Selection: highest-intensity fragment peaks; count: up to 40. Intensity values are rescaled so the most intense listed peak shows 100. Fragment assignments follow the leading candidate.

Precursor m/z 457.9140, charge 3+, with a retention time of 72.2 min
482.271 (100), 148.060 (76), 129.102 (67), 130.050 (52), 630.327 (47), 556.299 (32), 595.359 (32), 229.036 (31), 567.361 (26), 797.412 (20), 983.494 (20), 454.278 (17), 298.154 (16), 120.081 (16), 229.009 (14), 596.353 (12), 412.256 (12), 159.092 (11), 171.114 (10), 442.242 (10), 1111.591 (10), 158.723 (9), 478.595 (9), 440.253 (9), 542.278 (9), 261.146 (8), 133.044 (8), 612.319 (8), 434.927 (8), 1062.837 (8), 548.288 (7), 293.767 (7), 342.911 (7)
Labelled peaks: internal LDPR at 482.271; y1+ at 148.060; y1-H2O+ at 130.050; b5+ at 630.327; b9++ at 556.299; internal PRVEL at 595.359; b2-NH3+ at 298.154; W immonium at 159.092; b7++ at 442.242; b9+ at 1111.591; y2+ at 261.146; b5-H2O+ at 612.319
Ranking:
  KWSLDPRVELE (strong, 90%)
Modifications: none
Elemental formula: C62H98N16O19
Backbone bonds with an ion: 4 of 10
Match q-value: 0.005
Source protein: Limbic system-associated membrane protein (LSAMP, Q13449)
Protein's organism: Homo sapiens
Neutral mass: 1370.720 Da
Order not shown by the fragments: K1-D5, P6-R7, V8-E9

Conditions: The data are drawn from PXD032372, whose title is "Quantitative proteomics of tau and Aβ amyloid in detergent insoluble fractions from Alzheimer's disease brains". The specimen is from Homo sapiens. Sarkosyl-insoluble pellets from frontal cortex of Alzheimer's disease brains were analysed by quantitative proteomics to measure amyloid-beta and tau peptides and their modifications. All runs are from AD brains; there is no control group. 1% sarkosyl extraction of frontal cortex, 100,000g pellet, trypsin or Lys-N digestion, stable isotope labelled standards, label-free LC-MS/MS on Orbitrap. Digestion of the proteins employed Lys-N. Fragmentation: HCD; instrument: Orbitrap Eclipse.